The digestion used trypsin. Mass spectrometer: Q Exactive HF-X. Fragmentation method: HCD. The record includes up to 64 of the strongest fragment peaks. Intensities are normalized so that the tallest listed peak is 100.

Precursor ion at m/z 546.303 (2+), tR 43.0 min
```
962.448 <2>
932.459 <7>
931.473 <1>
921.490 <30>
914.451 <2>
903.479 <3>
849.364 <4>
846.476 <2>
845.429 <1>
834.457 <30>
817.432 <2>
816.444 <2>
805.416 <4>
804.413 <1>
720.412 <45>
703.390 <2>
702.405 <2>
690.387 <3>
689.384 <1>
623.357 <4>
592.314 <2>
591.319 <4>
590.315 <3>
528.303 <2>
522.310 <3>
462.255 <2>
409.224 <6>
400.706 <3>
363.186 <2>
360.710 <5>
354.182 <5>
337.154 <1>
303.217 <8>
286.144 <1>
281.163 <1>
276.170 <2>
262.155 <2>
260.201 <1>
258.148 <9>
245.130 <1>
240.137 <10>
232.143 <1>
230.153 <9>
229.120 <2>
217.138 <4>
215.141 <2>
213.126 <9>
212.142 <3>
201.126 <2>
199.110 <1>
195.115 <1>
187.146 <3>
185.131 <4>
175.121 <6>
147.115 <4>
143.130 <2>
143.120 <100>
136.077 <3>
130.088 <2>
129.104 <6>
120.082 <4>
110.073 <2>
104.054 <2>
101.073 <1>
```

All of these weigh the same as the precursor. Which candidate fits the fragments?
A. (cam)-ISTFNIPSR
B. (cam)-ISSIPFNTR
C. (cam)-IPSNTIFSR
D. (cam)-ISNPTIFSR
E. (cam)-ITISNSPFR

Selected: D, (cam)-ISNPTIFSR.

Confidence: good
Peak labels: 143.120 [a1], 720.412 [y6], 834.457 [y7], 921.490 [y8], 240.137 [b2-H2O], 258.148 [b2], 230.153 [a2], 175.121 [y1], 409.224 [y3], 354.182 [b3-H2O], 360.710 [y6(2+)], 623.357 [y5], 120.082 [F immonium], 187.146 [TI-CO internal], 903.479 [y8-H2O], 522.310 [y4], 817.432 [y7-NH3], 702.405 [y6-H2O], 262.155 [y2], 703.390 [y6-NH3], 215.141 [TI internal], 816.444 [y7-H2O], 199.110 [PT internal], 245.130 [y2-NH3]